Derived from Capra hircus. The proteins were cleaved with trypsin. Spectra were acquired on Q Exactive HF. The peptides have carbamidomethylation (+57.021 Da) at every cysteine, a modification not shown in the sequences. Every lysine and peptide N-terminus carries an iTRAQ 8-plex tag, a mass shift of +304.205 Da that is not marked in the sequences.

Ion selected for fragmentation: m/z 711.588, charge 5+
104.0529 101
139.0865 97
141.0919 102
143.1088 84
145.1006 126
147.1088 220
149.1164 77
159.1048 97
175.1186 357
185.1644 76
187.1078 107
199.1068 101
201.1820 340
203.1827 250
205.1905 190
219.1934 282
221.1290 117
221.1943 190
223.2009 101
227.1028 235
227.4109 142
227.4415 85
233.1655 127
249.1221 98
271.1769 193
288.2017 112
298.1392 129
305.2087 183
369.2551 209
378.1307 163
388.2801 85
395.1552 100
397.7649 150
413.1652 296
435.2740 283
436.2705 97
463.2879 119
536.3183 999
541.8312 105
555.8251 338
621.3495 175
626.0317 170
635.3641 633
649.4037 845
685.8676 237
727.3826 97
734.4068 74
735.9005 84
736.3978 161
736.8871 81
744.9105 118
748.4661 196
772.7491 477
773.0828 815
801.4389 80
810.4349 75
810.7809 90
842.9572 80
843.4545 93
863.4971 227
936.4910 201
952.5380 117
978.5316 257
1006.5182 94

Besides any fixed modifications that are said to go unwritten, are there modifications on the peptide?
No modification to report.

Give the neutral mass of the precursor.
Take the m/z, subtract 1.00728, multiply what remains by 5, and you get 3552.904 Da.

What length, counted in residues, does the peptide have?
Peptide length = 23 residues.

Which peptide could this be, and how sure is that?
KGMGQMETKPEADLFDDVITFIR, probability 99%

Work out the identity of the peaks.
175.1186	y1 +R
288.2017	y2 +I
435.2740	y3 +F
536.3183	y4 +T
649.4037	y5 +I
748.4661	y6 +V
863.4971	y7 +D
978.5316	y8 +D
369.2551	b1 2+ +K
397.7649	b2 2+ +G
463.2879	b3 2+ +M
555.8251	b5 2+ +GQ
621.3495	b6 2+ +M
685.8676	b7 2+ +E
736.3978	b8 2+ +T
952.5380	b9 2+ +K
635.3641	b9 3+
734.4068	b12 3+ +PEA
772.7491	b13 3+ +D
810.4349	b14 3+ +L
271.1769	y2-NH3
727.3826	b8-H2O 2+
199.1068	internal-PE-CO
221.1290	internal-TF-CO
227.1028	internal-PE
249.1221	internal-TF
298.1392	internal-PEA
378.1307	internal-FDD
413.1652	internal-PEAD
104.0529	M immonium
305.2087	cleaved tag
773.0828	b13 3+ isotope

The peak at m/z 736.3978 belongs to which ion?
Identity of m/z 736.3978: b8 2+ - the first 8 residues (KGMGQMET), charge 2+.

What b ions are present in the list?
b1, b2, b3, b5, b6, b7, b8, b9, b12, b13 and b14.

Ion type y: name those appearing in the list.
y1, y2, y3, y4, y5, y6, y7 and y8.

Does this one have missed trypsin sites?
1 found, after K1.